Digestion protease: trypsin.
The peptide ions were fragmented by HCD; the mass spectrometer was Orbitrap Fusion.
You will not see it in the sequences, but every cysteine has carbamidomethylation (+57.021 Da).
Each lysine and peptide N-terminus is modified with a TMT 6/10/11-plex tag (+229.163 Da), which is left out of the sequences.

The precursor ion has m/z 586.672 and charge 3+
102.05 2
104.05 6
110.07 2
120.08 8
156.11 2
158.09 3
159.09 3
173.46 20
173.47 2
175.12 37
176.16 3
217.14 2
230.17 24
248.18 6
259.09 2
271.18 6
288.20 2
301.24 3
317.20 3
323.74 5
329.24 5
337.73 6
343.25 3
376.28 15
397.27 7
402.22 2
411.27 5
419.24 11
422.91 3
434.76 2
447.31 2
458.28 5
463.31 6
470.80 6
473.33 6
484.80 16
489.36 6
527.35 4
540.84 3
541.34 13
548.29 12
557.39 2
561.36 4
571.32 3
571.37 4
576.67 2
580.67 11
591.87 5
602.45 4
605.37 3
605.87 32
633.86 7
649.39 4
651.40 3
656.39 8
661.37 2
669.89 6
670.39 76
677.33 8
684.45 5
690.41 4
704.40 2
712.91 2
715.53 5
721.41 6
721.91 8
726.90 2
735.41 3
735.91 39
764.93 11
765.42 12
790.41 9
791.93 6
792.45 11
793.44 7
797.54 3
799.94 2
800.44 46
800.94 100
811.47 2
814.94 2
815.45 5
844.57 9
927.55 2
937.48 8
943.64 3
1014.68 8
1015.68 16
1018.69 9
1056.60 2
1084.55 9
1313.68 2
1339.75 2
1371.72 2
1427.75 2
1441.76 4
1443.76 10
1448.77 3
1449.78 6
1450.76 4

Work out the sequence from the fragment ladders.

Precursor m/z = 586.672, charge = 3+, neutral mass = 1756.994 Da.

The y series goes from the C-terminus, and its starting value is water plus a proton (19.018):
y1 175.12: +156.10 = R
y2 288.20: +113.08 = L/I
y3 419.24: +131.04 = M
y4 548.29: +129.05 = E
y5 677.33: +129.04 = E
y6 790.41: +113.08 = L/I
y7 937.48: +147.07 = F
y8 1084.55: +147.07 = F
Step from the final y ion to the whole peptide (MH+): 673.45 = tentatively K(+229.16) + S, after taking off the terminal +229.16, order unknown

What the steps support is <673.45>FFLEEMLR; they leave the rest open. Mass does not tell L from I, so L stands for either.

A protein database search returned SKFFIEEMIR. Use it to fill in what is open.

[+229.1629]-SK[+229.1629] accounts for the 673.45 gap (calc. 673.453).
The whole peptide comes to 1756.995 Da, against 1756.994 measured.

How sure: 0.99
Peaks accounted for: 175.12 y_1 | 288.20 y_2 | 419.24 y_3 | 548.29 y_4 | 677.33 y_5 | 790.41 y_6 | 937.48 y_7 | 1084.55 y_8 | 721.41 y_9(2+) | 317.20 b_1 | 337.73 b_2(2+) | 411.27 b_3(2+) | 484.80 b_4(2+) | 541.34 b_5(2+) | 605.87 b_6(2+) | 670.39 b_7(2+) | 735.91 b_8(2+) | 792.45 b_9(2+) | 158.09 y_1-NH3 | 271.18 y_2-NH3 | 402.22 y_3-NH3 | 726.90 b_8-H2O(2+) | 580.67 precursor-H2O(3+) | 259.09 internal EE | 102.05 imm E | 104.05 imm M | 120.08 imm F | 230.17 cleaved tag | 721.91 y_9(2+) isotope